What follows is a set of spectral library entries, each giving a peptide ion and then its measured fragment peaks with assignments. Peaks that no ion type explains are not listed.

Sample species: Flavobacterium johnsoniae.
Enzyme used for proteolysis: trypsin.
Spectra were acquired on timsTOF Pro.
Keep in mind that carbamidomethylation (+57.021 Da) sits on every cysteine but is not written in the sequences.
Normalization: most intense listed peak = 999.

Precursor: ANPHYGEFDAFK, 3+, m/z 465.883
480.2392 213 y4
605.7820 356 y10++
623.2563 192 b6-NH3
627.3133 226 y5
752.2962 241 b7-NH3
813.3771 424 y7
976.4523 142 y8
1113.4937 999 y9
Probability correct: 0.99

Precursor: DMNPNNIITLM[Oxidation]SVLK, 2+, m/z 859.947
555.1845 61 b5-NH3
574.3420 72 y10++
669.2284 176 b6-NH3
670.8920 63 y12-H2O++
671.3719 64 y12-NH3++
679.8913 999 y12++
686.2554 166 b6
706.4084 90 y6
728.4005 62 y13-NH3++
736.9056 107 y13++
799.3398 497 b7
807.4626 433 y7
850.9543 53 prec-H2O++
851.4406 121 prec-NH3++
920.5523 459 y8
996.4430 82 b9-NH3
1358.7742 72 y12
Probability correct: 0.99

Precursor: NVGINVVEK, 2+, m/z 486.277
356.2278 83 a4
375.2243 136 y3
384.2201 168 b4
474.2910 67 y4
477.2752 82 prec-H2O++
477.7632 52 prec-NH3++
588.3377 318 y5
701.4189 49 y6
758.4432 999 y7
Probability correct: 0.99

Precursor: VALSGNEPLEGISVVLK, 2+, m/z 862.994
243.1657 13 y2-NH3
284.1963 79 b3
359.2650 38 y3
371.2280 77 b4
388.1435 50 internal SGNE
397.2094 14 internal PLEG
410.2404 31 b5-H2O
428.2557 21 b5
458.3387 16 y4
525.2668 63 b6-NH3
542.2913 32 b6
545.3638 99 y5
653.3199 26 b7-H2O
654.3069 132 b7-NH3
658.4490 28 y6
671.3362 297 b7
677.8857 28 y13++
715.4678 197 y7
768.9410 18 y15-H2O++
777.9406 40 y15++
804.4494 24 y16-H2O++
844.5154 124 y8
853.9878 51 prec-H2O++
854.4893 77 prec-NH3++
881.4739 30 b9
957.5945 67 y9
1010.5162 48 b10
1054.6505 591 y10
1180.6167 25 b12
1183.7001 88 y11
1297.7483 19 y12
1298.7456 20 y12 isotope
1354.7539 24 y13
1366.7412 21 b14
1441.7917 329 y14
1625.9141 50 y16
1724.9814 999 prec
Probability correct: 0.99

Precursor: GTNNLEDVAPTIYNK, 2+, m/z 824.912
424.2195 674 y3
472.2502 161 a5
482.2419 78 b5-H2O
483.2185 370 b5-NH3
500.2431 459 b5
718.3878 113 y6-NH3
735.4028 265 y6
744.3207 179 b7
806.4445 999 y7
816.3911 122 prec-NH3++
843.3773 149 b8
905.5004 143 y8
914.4188 116 b9
1011.4802 277 b10
1020.5303 409 y9
1225.6151 95 b12
Probability correct: 0.99